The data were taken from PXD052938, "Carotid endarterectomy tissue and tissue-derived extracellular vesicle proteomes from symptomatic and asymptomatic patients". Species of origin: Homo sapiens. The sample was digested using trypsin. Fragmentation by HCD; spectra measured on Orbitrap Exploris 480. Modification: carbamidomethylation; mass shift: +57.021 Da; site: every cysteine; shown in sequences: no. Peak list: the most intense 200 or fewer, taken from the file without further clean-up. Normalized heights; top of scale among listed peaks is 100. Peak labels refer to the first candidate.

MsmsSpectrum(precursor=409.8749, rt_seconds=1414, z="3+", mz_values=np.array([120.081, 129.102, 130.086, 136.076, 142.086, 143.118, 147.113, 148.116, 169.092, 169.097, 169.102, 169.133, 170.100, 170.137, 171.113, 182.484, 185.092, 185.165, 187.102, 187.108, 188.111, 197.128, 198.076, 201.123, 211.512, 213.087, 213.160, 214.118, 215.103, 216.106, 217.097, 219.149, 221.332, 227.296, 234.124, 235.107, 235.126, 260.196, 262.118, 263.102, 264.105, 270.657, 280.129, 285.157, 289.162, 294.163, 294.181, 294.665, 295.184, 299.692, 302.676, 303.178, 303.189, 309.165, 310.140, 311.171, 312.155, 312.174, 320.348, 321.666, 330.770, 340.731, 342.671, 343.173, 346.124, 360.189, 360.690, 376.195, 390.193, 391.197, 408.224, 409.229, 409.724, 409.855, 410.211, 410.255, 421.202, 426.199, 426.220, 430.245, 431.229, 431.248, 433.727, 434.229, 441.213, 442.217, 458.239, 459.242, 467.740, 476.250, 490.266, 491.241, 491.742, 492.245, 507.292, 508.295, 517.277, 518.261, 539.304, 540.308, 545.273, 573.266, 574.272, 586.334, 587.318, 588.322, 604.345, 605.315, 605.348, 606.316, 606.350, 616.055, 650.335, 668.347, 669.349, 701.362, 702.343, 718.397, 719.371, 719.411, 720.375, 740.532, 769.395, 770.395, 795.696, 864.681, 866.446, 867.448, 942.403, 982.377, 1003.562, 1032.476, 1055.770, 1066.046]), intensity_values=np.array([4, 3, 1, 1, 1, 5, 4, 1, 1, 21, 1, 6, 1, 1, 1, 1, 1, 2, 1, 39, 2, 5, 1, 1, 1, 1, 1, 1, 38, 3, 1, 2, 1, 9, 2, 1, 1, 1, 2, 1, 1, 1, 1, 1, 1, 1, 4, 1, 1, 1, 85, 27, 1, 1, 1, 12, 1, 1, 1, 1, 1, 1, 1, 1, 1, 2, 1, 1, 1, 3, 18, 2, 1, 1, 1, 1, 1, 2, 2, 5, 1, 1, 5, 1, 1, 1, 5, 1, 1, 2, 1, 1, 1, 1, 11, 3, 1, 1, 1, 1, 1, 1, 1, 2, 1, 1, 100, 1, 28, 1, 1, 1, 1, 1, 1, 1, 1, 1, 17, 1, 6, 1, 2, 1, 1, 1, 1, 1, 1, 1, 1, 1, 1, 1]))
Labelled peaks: y2 +NR at 289.162; y3 +H at 426.220; y4 +I at 539.304; y5 +E at 668.347; y6 +T at 769.395; y7 +P at 866.446; y7(2+) at 433.727; y8(2+) +D at 491.241; y5-H2O at 650.335; y6-H2O(2+) at 376.195; b4-H2O at 441.213; a2 at 219.149; Imm-F at 120.081; y7(2+) M+1 at 434.229; b4-H2O M+1 at 442.217; y8(2+) M+1 at 491.742; y8(2+) M+2 at 492.245; y4 M+1 at 540.308; y5 M+1 at 669.349; y6 M+1 at 770.395; y7 M+1 at 867.448
Peptide call: VFDPTEIHNR
Match confidence: probable, 90%
Modified residues: none; Theoretical neutral mass: 1226.6044 Da; Error: -1.2 ppm; Share of listed intensity explained: 5%; Bonds covered: 7 of 9; From protein: Protein cornichon homolog 4 (CNIH4, Q9P003); Taxon: Homo sapiens; Precursor neutral mass: 1226.603 Da